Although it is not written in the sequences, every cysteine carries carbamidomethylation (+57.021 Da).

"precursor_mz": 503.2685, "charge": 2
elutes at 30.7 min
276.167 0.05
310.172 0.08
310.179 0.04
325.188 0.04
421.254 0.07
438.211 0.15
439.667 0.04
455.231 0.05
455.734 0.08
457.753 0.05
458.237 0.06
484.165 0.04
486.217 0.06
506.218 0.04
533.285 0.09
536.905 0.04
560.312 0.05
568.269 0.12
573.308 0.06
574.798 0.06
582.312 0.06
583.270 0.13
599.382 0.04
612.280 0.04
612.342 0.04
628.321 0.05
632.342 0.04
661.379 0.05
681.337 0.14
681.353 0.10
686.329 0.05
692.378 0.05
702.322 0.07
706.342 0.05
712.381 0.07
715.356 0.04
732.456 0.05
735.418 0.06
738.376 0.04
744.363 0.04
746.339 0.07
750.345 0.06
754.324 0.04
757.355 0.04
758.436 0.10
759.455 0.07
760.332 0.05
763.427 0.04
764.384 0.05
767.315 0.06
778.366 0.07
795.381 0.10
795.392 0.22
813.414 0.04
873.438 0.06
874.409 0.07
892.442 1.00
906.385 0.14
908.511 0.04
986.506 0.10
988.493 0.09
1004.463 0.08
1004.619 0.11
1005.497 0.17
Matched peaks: 310.179: y2 +YK, 568.269: y4 +EE, 681.353: y5 +I, 795.392: y6 +N, 892.442: y7 +P, 325.188: b3 +IPN, 778.366: y6-NH3, 438.211: y7-NH3(2+), 421.254: b4-NH3, 746.339: int. PNIEEY
Candidate: IPNIEEYK
Match confidence: near certain, 98%
Mods: none; Formula: C46H72N10O15; Intensity explained: 35%; Cleavages seen: 5 of 7; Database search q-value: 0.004

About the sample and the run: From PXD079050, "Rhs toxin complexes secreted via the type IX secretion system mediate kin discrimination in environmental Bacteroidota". Sampled organism(s): Chryseobacterium nematophagum. Conditions of this sample: material: culture supernatant (secreted proteins); time: overnight culture; extract: TCA precipitation. Enzyme used for proteolysis: trypsin. Tandem mass spectra were obtained on timsTOF HT.